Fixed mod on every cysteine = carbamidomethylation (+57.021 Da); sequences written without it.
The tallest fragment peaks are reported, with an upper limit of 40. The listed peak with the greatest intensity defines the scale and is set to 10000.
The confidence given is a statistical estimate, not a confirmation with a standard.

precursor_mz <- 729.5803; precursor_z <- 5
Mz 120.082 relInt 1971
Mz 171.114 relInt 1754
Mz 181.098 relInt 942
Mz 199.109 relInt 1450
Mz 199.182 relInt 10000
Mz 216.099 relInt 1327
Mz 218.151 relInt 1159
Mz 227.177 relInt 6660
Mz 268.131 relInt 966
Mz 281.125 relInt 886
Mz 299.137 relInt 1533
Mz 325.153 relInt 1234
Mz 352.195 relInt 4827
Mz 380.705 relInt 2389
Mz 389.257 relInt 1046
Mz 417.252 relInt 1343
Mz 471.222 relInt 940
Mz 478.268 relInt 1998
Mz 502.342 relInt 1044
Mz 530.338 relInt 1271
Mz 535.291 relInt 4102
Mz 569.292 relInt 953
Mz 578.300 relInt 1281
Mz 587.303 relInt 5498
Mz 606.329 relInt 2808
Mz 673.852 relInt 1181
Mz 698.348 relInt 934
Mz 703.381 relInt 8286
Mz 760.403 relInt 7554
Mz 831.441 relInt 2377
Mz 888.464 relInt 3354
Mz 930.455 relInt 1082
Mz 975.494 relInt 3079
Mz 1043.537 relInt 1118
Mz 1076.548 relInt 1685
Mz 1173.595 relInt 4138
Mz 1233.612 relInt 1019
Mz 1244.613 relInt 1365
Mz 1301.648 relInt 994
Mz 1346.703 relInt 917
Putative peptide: LIVGFPTYGHNFILSNPSNTGIGAPTSGAGPAGPYAK
Probability: 0.90
Molecular formula: C167H251N43O49
Theoretical neutral mass: 3642.8471 Da
From protein: Acidic mammalian chitinase (CHIA, Q9BZP6)
Residues the ladder does not order: V3-F5, P6-F12, I13-I22, G23-A24, P34-Y35, A36-K37
Fragment assignments: 120.082 is Imm-F, 171.114 is int. GI, 181.098 is int. PT-H2O, 199.109 is int. PT, 199.182 is a2, 216.099 is int. NT, 218.151 is y2, 227.177 is b2, 281.125 is int. SNP-H2O, 299.137 is int. SNP, 352.195 is y7 2+, 380.705 is y8 2+, 417.252 is int. IVGF, 471.222 is int. PTSGAG, 478.268 is y4, 502.342 is a5, 530.338 is b5, 535.291 is y5, 578.300 is y13-H2O 2+, 587.303 is y13 2+, 606.329 is y6, 673.852 is b12 2+, 703.381 is y7, 760.403 is y8, 831.441 is y9, 888.464 is y10, 975.494 is y11, 1076.548 is y12, 1173.595 is y13, 1301.648 is y15, 1346.703 is b12

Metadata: Biological source: Homo sapiens. Proteolytic enzyme: trypsin. Method used for fragmentation: HCD.